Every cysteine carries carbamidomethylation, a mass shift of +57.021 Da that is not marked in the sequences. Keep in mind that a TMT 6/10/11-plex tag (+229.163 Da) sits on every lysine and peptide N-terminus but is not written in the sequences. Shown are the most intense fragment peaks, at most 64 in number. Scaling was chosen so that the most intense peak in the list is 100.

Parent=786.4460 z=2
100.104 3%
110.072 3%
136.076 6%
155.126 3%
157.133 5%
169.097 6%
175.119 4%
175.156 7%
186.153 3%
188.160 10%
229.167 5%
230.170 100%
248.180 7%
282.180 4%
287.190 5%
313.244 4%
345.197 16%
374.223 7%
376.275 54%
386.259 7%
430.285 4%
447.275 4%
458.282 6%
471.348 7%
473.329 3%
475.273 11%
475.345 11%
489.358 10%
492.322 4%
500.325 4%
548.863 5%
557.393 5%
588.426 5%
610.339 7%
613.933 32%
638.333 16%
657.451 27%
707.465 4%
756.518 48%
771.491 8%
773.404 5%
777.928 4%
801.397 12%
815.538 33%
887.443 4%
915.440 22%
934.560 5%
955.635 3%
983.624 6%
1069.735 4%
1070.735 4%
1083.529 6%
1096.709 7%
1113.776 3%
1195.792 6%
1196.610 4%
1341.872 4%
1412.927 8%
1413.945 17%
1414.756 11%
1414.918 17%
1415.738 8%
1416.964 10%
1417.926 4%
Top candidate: GSTYYNPALK
Confidence: 99%
Mods: only the fixed ones
Elemental formula: C67[13C]8H116N14[15N]2O20
Calculated monoisotopic mass: 1570.8761 Da
Precursor error: +0.9 ppm
Explained intensity: 48%
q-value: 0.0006
Protein: Ig-like domain-containing protein (A0ABI0NJN8)
Measured neutral mass: 1570.877 Da
Peptide ends: one end was not made by the enzyme
Stretches of unproven order: P7-A8
Assignments:
100.104 3% [?]
110.072 3% [?]
136.076 6% [Imm-Y]
155.126 3% [?]
157.133 5% [?]
169.097 6% [?]
175.119 4% [?]
175.156 7% [?]
186.153 3% [?]
188.160 10% [?]
229.167 5% [?]
230.170 100% [tag ion]
248.180 7% [?]
282.180 4% [int. PAL]
287.190 5% [b1+]
313.244 4% [?]
345.197 16% [?]
374.223 7% [b2+]
376.275 54% [y1+]
386.259 7% [?]
430.285 4% [?]
447.275 4% [a3+]
458.282 6% [?]
471.348 7% [y2-H2O+]
473.329 3% [?]
475.273 11% [b3+]
475.345 11% [?]
489.358 10% [y2+]
492.322 4% [?]
500.325 4% [?]
548.863 5% [?]
557.393 5% [?]
588.426 5% [?]
610.339 7% [a4+]
613.933 32% [?]
638.333 16% [b4+]
657.451 27% [y4+]
707.465 4% [?]
756.518 48% [?]
771.491 8% [y5+]
773.404 5% [a5+]
777.928 4% [precursor-NH3++]
801.397 12% [b5+]
815.538 33% [?]
887.443 4% [a6+]
915.440 22% [b6+]
934.560 5% [y6+]
955.635 3% [?]
983.624 6% [?]
1069.735 4% [?]
1070.735 4% [?]
1083.529 6% [b8+]
1096.709 7% [?]
1113.776 3% [?]
1195.792 6% [?]
1196.610 4% [b9+]
1341.872 4% [?]
1412.927 8% [?]
1413.945 17% [?]
1414.756 11% [?]
1414.918 17% [?]
1415.738 8% [?]
1416.964 10% [?]
1417.926 4% [?]

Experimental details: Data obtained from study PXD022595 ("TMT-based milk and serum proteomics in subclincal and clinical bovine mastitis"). The specimen is from Bos taurus. Digested with trypsin. Instrument = Q Exactive.